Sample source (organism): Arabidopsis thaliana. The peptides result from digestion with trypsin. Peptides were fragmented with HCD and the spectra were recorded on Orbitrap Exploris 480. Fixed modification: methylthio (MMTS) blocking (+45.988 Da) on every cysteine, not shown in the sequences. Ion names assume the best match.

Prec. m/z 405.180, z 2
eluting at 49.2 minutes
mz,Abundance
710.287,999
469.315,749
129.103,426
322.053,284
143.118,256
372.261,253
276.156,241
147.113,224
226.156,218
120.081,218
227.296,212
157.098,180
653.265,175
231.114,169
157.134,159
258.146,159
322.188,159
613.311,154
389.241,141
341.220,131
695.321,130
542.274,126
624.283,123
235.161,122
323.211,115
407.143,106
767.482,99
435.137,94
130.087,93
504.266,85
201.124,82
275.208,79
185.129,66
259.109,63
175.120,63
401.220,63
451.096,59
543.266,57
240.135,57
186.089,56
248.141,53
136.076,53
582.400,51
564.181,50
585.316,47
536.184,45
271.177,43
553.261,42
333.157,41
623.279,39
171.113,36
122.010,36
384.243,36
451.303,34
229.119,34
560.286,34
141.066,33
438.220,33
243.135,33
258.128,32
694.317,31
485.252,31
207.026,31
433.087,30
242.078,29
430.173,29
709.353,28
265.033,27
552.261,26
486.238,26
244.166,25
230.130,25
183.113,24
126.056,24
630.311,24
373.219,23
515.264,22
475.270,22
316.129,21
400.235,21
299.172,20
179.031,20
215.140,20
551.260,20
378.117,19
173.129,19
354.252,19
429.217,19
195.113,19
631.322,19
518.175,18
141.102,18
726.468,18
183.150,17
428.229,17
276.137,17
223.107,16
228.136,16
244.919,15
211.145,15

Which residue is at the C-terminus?
K = lysine.

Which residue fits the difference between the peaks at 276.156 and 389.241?
The residue matching the gap of 113.085 is leucine or isoleucine (L/I), residue mass 113.084.

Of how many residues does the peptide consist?
7 residues.

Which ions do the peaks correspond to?
  147.113 y1
  276.156 y2
  389.241 y3
  504.266 y4
  653.265 y5
  710.287 y6
  157.098 b2
  130.087 y1-NH3
  258.146 y2-H2O
  129.103 a2
  322.053 int(GCD)
  378.117 int(CDI)
  435.137 int(GCDI)

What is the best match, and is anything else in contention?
{"VGCDIEK": 0.99}

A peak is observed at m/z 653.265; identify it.
The m/z 653.265 peak is y5, meaning the last 5 residues (CDIEK), charge 1+.

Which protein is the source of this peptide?
Molybdopterin biosynthesis protein CNX1 (CNX1, Q39054), residues 152 to 158.

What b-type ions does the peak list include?
b2.